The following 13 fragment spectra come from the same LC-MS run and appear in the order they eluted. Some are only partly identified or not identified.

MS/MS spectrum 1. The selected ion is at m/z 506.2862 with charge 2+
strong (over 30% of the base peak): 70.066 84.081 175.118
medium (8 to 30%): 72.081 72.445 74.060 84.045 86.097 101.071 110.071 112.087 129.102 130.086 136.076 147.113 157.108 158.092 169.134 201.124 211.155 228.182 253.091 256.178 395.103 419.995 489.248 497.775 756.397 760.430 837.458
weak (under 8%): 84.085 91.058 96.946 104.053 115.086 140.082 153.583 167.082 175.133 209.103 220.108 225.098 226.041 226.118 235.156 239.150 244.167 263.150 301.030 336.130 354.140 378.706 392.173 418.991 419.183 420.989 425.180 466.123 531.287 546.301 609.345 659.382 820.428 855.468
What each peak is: 70.066 -> immonium P, 72.081 -> immonium V, 84.045 -> immonium Q-17, 86.097 -> immonium L/I, 101.071 -> immonium Q, 112.087 -> immonium R-17, 157.108 -> y1-18, 158.092 -> y1-17, 175.118 -> y1, 228.182 -> a2, 239.150 -> b2-17, 256.178 -> b2, 378.706 -> y6^2, 497.775 -> prec-17^2, 531.287 -> y4, 609.345 -> b5, 756.397 -> y6, 820.428 -> b7-17, 837.458 -> b7, 855.468 -> y7
Ranking:
- RVPQQLDR (firm, 99%)
Modifications: none
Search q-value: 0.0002
Taxon: Nitrospira moscoviensis
Observed mass: 1010.558 Da

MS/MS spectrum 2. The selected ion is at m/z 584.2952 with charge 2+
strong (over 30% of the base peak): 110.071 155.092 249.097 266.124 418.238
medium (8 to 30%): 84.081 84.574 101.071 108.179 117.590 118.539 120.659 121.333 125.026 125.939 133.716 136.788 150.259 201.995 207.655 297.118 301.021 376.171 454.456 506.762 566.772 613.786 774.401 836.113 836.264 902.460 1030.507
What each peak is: 101.071 -> immonium Q, 110.071 -> immonium H, 249.097 -> b2-17, 266.124 -> b2, 376.171 -> b3-18, 418.238 -> y4, 506.762 -> y10-18^2, 774.401 -> y8, 902.460 -> y9, 1030.507 -> y10
Ranking:
- HQQGALDVSGR (good, 90%)
Modifications: none
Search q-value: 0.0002
Taxon: Nitrospira moscoviensis
Observed mass: 1166.576 Da

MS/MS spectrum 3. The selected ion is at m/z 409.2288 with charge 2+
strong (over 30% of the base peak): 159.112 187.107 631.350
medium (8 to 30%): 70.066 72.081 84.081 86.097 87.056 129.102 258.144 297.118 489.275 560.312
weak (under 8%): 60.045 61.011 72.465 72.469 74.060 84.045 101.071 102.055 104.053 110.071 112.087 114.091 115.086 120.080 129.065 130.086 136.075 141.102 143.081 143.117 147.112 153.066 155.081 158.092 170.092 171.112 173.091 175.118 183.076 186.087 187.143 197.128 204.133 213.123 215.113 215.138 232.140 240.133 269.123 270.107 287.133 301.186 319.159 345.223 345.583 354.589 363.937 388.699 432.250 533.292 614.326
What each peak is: 60.045 -> a1, 72.081 -> immonium V, 86.097 -> immonium L/I, 101.071 -> internal AG-28, 112.087 -> immonium R-17, 115.086 -> internal AA-28, 129.065 -> internal AG, 143.081 -> internal AA, 143.117 -> internal VA-28, 158.092 -> y1-17, 159.112 -> a2, 171.112 -> internal VA, 175.118 -> y1, 187.107 -> b2, 215.113 -> y2-17, 232.140 -> y2, 240.133 -> b3-18, 258.144 -> b3, 287.133 -> internal AAGS, 345.223 -> y3, 432.250 -> y4, 489.275 -> y5, 560.312 -> y6, 614.326 -> y7-17, 631.350 -> y7
Ranking:
- SVAAGSLGR (firm, 99%)
Modifications: none
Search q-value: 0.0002
Taxon: Nitrospira moscoviensis
Observed mass: 816.443 Da

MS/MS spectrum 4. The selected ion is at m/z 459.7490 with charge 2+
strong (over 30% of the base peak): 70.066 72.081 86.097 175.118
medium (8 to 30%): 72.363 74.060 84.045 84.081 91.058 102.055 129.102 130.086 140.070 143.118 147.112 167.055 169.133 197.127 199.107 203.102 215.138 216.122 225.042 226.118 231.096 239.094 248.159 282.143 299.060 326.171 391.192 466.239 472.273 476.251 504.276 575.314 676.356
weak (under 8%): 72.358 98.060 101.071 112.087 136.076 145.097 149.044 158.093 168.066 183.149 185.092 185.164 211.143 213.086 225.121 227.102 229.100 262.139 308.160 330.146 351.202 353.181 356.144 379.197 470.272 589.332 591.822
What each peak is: 70.066 -> immonium P, 72.081 -> immonium V, 74.060 -> a1, 84.045 -> immonium E-18, 84.081 -> immonium K-17, 86.097 -> immonium L/I, 102.055 -> immonium E, 129.102 -> y1-18, 130.086 -> y1-17, 147.112 -> y1, 183.149 -> internal LP-28, 203.102 -> a2, 211.143 -> internal LP, 213.086 -> b2-18, 229.100 -> internal PM, 231.096 -> b2, 248.159 -> y2, 330.146 -> internal PMT, 379.197 -> y3, 476.251 -> y4, 589.332 -> y5
Ranking:
- TEVLPMTK (firm, 99%)
Modifications: none
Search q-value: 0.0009
Taxon: Nitrospira moscoviensis
Observed mass: 917.483 Da

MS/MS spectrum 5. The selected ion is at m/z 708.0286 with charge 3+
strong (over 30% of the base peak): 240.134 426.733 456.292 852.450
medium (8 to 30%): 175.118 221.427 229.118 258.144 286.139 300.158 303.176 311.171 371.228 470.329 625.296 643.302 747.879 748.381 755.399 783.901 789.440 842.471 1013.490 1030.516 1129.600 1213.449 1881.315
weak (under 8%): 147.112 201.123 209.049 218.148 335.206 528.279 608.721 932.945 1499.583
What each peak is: 175.118 -> y1, 201.123 -> internal ID-28, 229.118 -> internal ID, 240.134 -> b2-18, 258.144 -> b2, 371.228 -> b3, 426.733 -> y8^2, 456.292 -> y4, 528.279 -> internal PSNTK, 643.302 -> internal PSNTKD, 747.879 -> y14^2, 748.381 -> y14^2 iso1, 755.399 -> y7, 852.450 -> y8
Ranking:
- EKIDAAPSNTKDPPSDLPAR (good, 90%)
Modifications: none
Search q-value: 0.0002
Taxon: Nitrospira moscoviensis
Observed mass: 2121.064 Da

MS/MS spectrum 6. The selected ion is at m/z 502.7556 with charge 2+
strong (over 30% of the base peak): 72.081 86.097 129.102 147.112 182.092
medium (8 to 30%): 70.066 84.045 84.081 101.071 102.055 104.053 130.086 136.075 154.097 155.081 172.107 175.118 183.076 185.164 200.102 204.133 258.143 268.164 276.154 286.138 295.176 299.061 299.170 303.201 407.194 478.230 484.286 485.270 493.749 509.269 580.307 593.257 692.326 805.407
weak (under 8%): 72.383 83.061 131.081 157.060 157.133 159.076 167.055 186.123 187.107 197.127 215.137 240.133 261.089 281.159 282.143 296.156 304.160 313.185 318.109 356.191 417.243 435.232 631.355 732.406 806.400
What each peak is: 72.081 -> immonium V, 84.045 -> immonium E-18, 84.081 -> immonium K-17, 86.097 -> immonium L/I, 101.071 -> a1, 102.055 -> immonium E, 104.053 -> immonium M, 129.102 -> y1-18, 130.086 -> y1-17, 147.112 -> y1, 172.107 -> a2, 182.092 -> b2-18, 183.076 -> b2-17, 200.102 -> b2, 258.143 -> y2-18, 261.089 -> internal ME, 276.154 -> y2, 286.138 -> internal VDA, 295.176 -> b3-18, 296.156 -> b3-17, 313.185 -> b3, 318.109 -> internal DAM, 407.194 -> y3, 478.230 -> y4, 493.749 -> prec-18^2, 509.269 -> b5-18, 580.307 -> b6-18, 593.257 -> y5, 692.326 -> y6, 805.407 -> y7
Ranking:
- QAIVDAMEK (firm, 99%)
Modifications: none
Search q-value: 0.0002
Taxon: Nitrospira moscoviensis
Observed mass: 1003.497 Da

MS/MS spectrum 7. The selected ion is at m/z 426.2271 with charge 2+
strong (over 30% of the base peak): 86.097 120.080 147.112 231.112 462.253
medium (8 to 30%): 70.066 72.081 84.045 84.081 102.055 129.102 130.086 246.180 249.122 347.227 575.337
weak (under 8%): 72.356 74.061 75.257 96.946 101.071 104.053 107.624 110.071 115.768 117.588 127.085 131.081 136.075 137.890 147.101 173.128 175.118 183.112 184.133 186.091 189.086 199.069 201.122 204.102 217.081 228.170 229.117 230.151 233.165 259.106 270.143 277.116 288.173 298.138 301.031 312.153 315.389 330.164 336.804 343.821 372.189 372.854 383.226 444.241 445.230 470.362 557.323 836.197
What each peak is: 72.081 -> immonium V, 74.061 -> immonium T, 84.045 -> immonium E-18, 84.081 -> immonium K-17, 86.097 -> immonium L/I, 102.055 -> a1, 120.080 -> immonium F, 129.102 -> y1-18, 130.086 -> y1-17, 147.112 -> y1, 173.128 -> internal TV-28, 183.112 -> internal TV-18, 189.086 -> internal DT-28, 199.069 -> internal DT-18, 201.122 -> internal TV, 217.081 -> internal DT, 228.170 -> y2-18, 229.117 -> internal LD, 246.180 -> y2, 249.122 -> a2, 259.106 -> b2-18, 277.116 -> b2, 288.173 -> y5^2, 312.153 -> internal LDT-18, 330.164 -> internal LDT, 347.227 -> y3, 372.189 -> b3-18, 444.241 -> y4-18, 445.230 -> y4-17, 462.253 -> y4, 557.323 -> y5-18, 575.337 -> y5
Ranking:
- EFLDTVK (firm, 99%)
Modifications: none
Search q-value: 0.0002
Taxon: Nitrospira moscoviensis
Observed mass: 850.440 Da

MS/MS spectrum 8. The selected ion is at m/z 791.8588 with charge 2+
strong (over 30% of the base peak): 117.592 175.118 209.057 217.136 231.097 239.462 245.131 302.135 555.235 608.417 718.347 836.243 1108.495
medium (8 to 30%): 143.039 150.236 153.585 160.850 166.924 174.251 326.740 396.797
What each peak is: 175.118 -> y1, 217.136 -> a2, 245.131 -> b2, 302.135 -> internal TEA, 718.347 -> y5, 1108.495 -> y9
Ranking:
- MITEAGFDEERER (good, 90%)
Modifications: none
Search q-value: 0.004
Taxon: Nitrospira moscoviensis
Observed mass: 1581.703 Da

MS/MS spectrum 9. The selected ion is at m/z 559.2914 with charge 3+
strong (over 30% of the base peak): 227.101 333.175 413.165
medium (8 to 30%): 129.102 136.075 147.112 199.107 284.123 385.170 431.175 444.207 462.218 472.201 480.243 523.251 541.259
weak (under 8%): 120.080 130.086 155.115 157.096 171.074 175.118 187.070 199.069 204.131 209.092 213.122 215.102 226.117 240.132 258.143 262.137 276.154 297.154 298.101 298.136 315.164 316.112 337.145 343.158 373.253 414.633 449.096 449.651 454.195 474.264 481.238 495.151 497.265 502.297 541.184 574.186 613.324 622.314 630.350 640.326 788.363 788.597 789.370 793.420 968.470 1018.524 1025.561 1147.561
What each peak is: 136.075 -> immonium Y, 175.118 -> y1, 199.069 -> b2-18, 373.253 -> y3, 502.297 -> y4, 613.324 -> y5-17, 630.350 -> y5, 640.326 -> b6-18, 793.420 -> y6, 1018.524 -> y8, 1147.561 -> y9
Ranking:
- ESALKEPQYQEVVR (good, 90%)
Modifications: none
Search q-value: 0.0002
Taxon: Nitrospira moscoviensis
Observed mass: 1674.852 Da

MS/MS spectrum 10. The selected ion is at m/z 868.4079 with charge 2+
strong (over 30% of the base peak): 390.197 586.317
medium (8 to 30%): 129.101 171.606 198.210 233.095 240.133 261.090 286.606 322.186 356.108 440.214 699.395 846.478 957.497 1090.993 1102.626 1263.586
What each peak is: 129.101 -> y1-18, 233.095 -> a2, 261.090 -> b2, 390.197 -> y4, 440.214 -> internal PVGGE, 586.317 -> y6, 699.395 -> y7, 846.478 -> y8, 957.497 -> y9-17, 1102.626 -> y10
Ranking:
- MEEDEKQFLPVGGEK (good, 90%)
Modifications: none
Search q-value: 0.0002
Taxon: Nitrospira moscoviensis
Observed mass: 1734.801 Da

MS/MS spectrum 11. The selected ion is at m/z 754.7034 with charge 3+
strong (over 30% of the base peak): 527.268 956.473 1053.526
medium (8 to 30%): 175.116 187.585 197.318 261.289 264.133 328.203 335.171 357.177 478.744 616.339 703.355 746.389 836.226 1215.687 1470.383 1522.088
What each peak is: 175.116 -> y1, 357.177 -> internal DQI, 478.744 -> y8^2, 527.268 -> y9^2, 616.339 -> y5, 703.355 -> y13^2, 956.473 -> y8, 1053.526 -> y9
Ranking:
- LAGQESAAEPPSAPPDQIAEQR (tentative, 60%)
Observed mass: 2261.088 Da

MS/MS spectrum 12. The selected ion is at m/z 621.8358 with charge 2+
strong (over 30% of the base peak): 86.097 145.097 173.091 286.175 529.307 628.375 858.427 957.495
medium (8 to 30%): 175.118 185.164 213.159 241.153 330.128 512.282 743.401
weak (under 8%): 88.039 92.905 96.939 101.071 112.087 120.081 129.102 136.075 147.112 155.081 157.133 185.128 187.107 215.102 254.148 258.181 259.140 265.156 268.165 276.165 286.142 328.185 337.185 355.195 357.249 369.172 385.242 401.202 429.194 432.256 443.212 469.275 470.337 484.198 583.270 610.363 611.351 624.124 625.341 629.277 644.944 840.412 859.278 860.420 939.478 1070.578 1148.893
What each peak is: 86.097 -> immonium L/I, 88.039 -> immonium D, 112.087 -> immonium R-17, 145.097 -> a2, 155.081 -> b2-18, 157.133 -> internal AI-28, 173.091 -> b2, 175.118 -> y1, 185.128 -> internal AI, 185.164 -> internal IV-28, 187.107 -> internal VD-28, 213.159 -> internal IV, 215.102 -> internal VD, 254.148 -> internal VPG, 258.181 -> a3, 259.140 -> y2-17, 268.165 -> b3-18, 276.165 -> y2, 286.175 -> b3, 328.185 -> internal IVD, 330.128 -> internal VDD, 355.195 -> internal PGVT, 357.249 -> a4, 369.172 -> internal DVPG, 385.242 -> b4, 429.194 -> internal VDDV, 432.256 -> y4, 443.212 -> internal IVDD, 512.282 -> y5-17, 529.307 -> y5, 610.363 -> y6-18, 611.351 -> y6-17, 628.375 -> y6, 743.401 -> y7, 840.412 -> y8-18, 858.427 -> y8, 939.478 -> y9-18, 957.495 -> y9, 1070.578 -> y10
Ranking:
- TAIVDDVPGVTR (firm, 99%)
Modifications: none
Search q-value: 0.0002
Taxon: Nitrospira moscoviensis
Observed mass: 1241.657 Da

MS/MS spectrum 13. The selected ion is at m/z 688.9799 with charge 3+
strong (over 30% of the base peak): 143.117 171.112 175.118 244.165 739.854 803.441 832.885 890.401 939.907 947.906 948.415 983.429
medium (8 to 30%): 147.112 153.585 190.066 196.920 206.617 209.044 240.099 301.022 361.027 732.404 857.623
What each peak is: 143.117 -> a2, 171.112 -> b2, 175.118 -> y1, 732.404 -> y6, 739.854 -> y13^2, 803.441 -> y7, 832.885 -> y15^2, 890.401 -> y16^2, 947.906 -> y17^2, 948.415 -> y17^2 iso1, 983.429 -> y18^2
Ranking:
- VADDGEGMSREDAPLAFER (good, 90%)
Modifications: none
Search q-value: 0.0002
Taxon: Nitrospira moscoviensis
Observed mass: 2063.918 Da

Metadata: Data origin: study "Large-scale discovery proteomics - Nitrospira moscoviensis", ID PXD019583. organism=Nitrospira moscoviensis. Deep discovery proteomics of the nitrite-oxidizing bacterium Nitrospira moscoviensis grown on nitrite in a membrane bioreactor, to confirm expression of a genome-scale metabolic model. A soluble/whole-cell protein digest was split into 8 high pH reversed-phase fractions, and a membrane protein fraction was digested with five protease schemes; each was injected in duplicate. Recorded for this sample: run type: fraction series; strain: M-1; genome: NZ_CP011801.1; material: cells; medium: NOB mineral salts medium with nitrite; setting: membrane bioreactor, steady state; extract: soluble protein fraction, high pH reversed-phase fractionated; fraction: high pH fraction 2. The protein sample was treated with trypsin for digestion. Acquisition instrument: Q Exactive.